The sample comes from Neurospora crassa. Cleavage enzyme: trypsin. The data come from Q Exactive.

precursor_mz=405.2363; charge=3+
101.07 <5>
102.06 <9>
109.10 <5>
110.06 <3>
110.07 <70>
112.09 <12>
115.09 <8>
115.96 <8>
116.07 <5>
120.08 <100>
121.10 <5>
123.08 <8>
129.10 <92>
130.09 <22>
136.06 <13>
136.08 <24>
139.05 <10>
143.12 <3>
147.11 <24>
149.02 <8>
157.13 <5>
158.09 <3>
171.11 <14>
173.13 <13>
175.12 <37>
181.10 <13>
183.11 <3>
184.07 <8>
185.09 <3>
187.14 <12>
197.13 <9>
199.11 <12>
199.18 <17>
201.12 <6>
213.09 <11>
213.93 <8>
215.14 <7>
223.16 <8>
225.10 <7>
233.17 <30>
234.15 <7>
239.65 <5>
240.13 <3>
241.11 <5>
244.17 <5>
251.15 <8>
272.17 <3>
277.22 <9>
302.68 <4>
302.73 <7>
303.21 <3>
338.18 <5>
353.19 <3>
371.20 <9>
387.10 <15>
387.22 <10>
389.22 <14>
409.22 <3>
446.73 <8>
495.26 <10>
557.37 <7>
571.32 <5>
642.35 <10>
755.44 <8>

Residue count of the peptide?
Residue count: 11.

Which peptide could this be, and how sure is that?
FLPTLASLHSK, probability 99%

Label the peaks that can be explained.
H immonium at 110.07, F immonium at 120.08, y1-H2O at 129.10, y1-NH3 at 130.09, y1 at 147.11, a2 at 233.17, y2 at 234.15, int SLH at 338.18, y3-H2O at 353.19, y3 at 371.20, int ASLH at 409.22, y5 at 571.32, y6 at 642.35, y7 at 755.44

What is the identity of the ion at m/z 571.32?
The peak at m/z 571.32 is y5: the last 5 residues (SLHSK), charge 1+.

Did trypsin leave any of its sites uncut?
It has none.

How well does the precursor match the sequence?
The deviation from the calculated m/z of 405.2362 is +0.3 ppm.

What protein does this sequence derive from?
dihydroorotase (NCU04323, V5IMU0), residues 205 to 215.